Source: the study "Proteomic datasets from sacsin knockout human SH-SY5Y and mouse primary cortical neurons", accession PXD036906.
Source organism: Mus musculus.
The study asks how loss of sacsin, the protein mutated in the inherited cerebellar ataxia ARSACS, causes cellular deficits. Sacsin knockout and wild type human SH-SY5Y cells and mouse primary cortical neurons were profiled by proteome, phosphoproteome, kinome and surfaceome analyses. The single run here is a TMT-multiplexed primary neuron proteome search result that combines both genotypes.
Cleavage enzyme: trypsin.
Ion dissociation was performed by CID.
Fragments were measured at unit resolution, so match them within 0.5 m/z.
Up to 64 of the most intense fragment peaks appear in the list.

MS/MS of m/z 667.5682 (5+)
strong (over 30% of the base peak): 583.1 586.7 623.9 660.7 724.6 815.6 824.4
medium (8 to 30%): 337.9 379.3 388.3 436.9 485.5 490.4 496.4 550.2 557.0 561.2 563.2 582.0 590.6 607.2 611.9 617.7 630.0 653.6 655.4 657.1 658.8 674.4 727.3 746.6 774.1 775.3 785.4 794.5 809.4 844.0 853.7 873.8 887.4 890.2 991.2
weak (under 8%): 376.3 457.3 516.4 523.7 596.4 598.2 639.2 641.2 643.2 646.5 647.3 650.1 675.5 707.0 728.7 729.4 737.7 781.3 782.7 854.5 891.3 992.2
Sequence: [+229.1629]-FAILTDPNSNDGLVTVVK[+229.1629]PIDFETNR
Conf.: fairly high
Precursor error: +0.7 ppm | Bond coverage: 8 of 25 | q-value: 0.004 | Protein's organism: Mus musculus
Identified fragments: 781.3 -> y6+, 991.2 -> y8+, 496.4 -> y8++, 724.6 -> y10++, 824.4 -> y12++, 873.8 -> y13++, 583.1 -> y13+++, 815.6 -> y20+++, 561.2 -> b3+, 674.4 -> b4+, 890.2 -> b6+, 794.5 -> b13++, 844.0 -> b14++, 785.4 -> b13-H2O++, 675.5 -> b4+ M+1, 891.3 -> b6+ M+1, 992.2 -> y8+ M+1